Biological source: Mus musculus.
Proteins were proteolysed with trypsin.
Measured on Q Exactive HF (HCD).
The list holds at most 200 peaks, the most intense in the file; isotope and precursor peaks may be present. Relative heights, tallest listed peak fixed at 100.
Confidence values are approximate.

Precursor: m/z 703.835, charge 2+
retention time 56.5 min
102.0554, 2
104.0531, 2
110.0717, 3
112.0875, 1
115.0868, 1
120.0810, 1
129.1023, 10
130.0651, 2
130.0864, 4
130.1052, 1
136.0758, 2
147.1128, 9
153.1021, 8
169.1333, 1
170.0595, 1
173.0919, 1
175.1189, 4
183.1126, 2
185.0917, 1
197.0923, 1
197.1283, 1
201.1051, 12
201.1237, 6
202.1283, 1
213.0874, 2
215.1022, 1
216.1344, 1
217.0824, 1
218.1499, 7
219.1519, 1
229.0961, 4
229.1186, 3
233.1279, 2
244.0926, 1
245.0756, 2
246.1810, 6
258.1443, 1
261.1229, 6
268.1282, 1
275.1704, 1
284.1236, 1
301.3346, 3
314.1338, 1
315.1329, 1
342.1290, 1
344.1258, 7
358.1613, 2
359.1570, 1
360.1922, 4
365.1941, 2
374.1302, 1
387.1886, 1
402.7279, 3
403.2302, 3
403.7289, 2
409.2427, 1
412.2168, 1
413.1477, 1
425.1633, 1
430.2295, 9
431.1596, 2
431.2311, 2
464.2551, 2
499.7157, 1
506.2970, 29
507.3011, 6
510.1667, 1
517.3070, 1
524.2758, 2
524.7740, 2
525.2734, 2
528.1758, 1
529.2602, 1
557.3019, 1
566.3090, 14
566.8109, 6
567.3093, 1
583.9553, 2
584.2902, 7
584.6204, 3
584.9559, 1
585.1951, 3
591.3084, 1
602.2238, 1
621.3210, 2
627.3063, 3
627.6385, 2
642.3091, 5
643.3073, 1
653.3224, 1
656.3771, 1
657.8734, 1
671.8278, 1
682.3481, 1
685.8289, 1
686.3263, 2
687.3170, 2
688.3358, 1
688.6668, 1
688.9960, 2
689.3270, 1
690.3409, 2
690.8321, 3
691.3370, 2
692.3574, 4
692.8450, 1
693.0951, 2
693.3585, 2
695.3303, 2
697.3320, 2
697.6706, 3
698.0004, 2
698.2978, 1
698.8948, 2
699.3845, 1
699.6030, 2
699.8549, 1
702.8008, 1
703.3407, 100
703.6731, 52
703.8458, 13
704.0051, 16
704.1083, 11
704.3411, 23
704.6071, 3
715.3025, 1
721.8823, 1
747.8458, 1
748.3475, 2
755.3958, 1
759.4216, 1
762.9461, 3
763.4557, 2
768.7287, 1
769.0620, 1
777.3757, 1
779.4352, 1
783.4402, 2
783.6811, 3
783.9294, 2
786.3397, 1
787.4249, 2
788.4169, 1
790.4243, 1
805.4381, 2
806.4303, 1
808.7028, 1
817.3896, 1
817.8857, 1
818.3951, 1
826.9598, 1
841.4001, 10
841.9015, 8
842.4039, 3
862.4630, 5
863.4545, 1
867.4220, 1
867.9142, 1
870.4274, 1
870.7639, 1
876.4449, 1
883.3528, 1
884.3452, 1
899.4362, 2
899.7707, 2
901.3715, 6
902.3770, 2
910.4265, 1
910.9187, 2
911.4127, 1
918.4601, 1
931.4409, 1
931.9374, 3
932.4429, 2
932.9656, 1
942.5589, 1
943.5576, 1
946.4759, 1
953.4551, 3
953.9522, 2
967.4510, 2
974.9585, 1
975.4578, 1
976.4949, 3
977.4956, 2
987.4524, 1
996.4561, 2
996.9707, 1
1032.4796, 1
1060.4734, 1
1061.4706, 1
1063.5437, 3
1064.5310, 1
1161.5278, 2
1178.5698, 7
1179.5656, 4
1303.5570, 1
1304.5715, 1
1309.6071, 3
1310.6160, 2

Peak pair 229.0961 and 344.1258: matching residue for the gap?
A gap of 115.0297 fits aspartate (D), residue mass 115.0269.

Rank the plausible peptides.
PMDSNGLADPYVK (confidence 99%)

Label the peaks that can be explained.
147.1128 is y1; 246.1810 is y2; 409.2427 is y3; 506.2970 is y4; 621.3210 is y5; 692.3574 is y6; 805.4381 is y7; 862.4630 is y8; 976.4949 is y9; 1063.5437 is y10; 1178.5698 is y11; 1309.6071 is y12; 229.0961 is b2; 344.1258 is b3; 431.1596 is b4; 602.2238 is b6; 715.3025 is b7; 786.3397 is b8; 901.3715 is b9; 129.1023 is y1-H2O; 130.0864 is y1-NH3; 787.4249 is y7-H2O; 788.4169 is y7-NH3; 1161.5278 is y11-NH3; 413.1477 is b4-H2O; 528.1758 is b5-NH3; 585.1951 is b6-NH3; 883.3528 is b9-H2O; 884.3452 is b9-NH3; 201.1051 is a2; 695.3303 is precursor-NH3²⁺; 284.1236 is internal-ADP; 360.1922 is internal-PYV; 374.1302 is internal-DSNG; 104.0531 is imm M; 136.0758 is imm Y; 130.1052 is y1-H2O+i; 507.3011 is y4+i; 693.3585 is y6+i; 902.3770 is b9+i; 977.4956 is y9+i; 1179.5656 is y11+i; 1310.6160 is y12+i

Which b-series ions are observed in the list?
b2, b3, b4, b6, b7, b8 and b9.

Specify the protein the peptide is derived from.
Rabphilin-3A (Rph3a, P47708), residues 408 to 420.

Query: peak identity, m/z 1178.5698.
At m/z 1178.5698 the ion is y11, which denotes the last 11 residues (DSNGLADPYVK), charge 1+.

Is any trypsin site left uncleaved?
Zero.